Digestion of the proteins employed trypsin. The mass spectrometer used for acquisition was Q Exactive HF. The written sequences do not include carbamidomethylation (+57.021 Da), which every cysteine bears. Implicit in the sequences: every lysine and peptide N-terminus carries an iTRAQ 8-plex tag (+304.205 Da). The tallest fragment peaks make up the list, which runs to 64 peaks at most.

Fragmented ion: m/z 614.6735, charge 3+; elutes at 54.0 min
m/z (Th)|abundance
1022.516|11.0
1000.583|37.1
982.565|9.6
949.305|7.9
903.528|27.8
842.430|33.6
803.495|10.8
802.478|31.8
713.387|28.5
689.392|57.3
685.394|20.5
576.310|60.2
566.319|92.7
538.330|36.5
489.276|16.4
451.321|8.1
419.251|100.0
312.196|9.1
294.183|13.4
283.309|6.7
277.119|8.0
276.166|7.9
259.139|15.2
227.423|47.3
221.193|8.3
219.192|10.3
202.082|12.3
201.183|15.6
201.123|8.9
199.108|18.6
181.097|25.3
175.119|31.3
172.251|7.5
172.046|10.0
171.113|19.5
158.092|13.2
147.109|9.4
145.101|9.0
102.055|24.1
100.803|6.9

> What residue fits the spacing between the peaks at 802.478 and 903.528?
The difference is 101.050, which corresponds to threonine (T), residue mass 101.048.

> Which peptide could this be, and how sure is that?
NFFEPTLLSNVTR - confident

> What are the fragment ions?
419.251 (b1) | 566.319 (b2) | 576.310 (y5) | 689.392 (y6) | 1000.583 (y9) | 538.330 (a2) | 842.430 (b4) | 802.478 (y7) | 175.119 (y1) | 713.387 (b3) | 903.528 (y8) | 181.097 (internal PT-H2O) | 102.055 (imm E) | 685.394 (a3) | 171.113 (internal PT-CO) | 199.108 (internal PT) | 489.276 (y4) | 259.139 (y2-NH3) | 158.092 (y1-NH3) | 202.082 (internal SN) | 1022.516 (b6-H2O) | 982.565 (y9-H2O) | 201.123 (internal LS) | 277.119 (internal FE) | 276.166 (y2)

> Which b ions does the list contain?
b1, b2, b3 and b4.